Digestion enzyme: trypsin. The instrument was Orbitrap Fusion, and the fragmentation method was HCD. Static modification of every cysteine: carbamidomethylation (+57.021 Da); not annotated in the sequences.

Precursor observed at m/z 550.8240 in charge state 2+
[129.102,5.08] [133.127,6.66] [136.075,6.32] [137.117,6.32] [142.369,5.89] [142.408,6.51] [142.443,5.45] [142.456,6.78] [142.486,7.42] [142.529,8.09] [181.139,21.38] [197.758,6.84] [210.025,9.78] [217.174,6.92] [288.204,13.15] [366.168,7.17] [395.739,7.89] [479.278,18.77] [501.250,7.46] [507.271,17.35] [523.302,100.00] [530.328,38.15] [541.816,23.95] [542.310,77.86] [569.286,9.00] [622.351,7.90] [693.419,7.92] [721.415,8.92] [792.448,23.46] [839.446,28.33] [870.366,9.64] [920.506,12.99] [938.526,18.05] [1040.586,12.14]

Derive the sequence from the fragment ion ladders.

The precursor's neutral mass is 1099.633 Da, given m/z 550.8240 and charge 2+.

y ladder, starting at 19.018 for water plus a proton, read from the C-terminus:
y1 181.139: +162.121 = R(+6.02)
y ion 839.446: +658.307 = a gap, not read here
y ion 938.526: +99.080 = V
Subtract the last y ion from the whole peptide (MH+): 162.11 = R(+6.02)

Start at 1.007 (a proton) and follow the b series from the N-terminus:
b ion 622.351: +621.344 = a gap, not read here
b ion 721.415: +99.064 = V
b ion 792.448: +71.033 = A
b ion 920.506: +128.058 = Q
Whole peptide (MH+, less water) minus the last b ion: 162.12 = R(+6.02)

Between the cleavages of b 622.351 and y 839.446, by the precursor mass: 360.15 = a gap, not read here

Sequence with mass gaps: R(+6.02)V{360.15}VAQR(+6.02).

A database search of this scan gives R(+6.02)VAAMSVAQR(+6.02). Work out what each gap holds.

Gap 360.15 -> AAMS (360.147)
Total: 1099.632 Da calculated, 1099.633 Da from the precursor.

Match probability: 0.99
Explained peaks: 181.139 (y1), 541.816 (parent-18(2+)), 542.310 (parent-17(2+)), 622.351 (b6), 693.419 (a7), 721.415 (b7), 792.448 (b8), 839.446 (y8), 920.506 (b9), 938.526 (y9)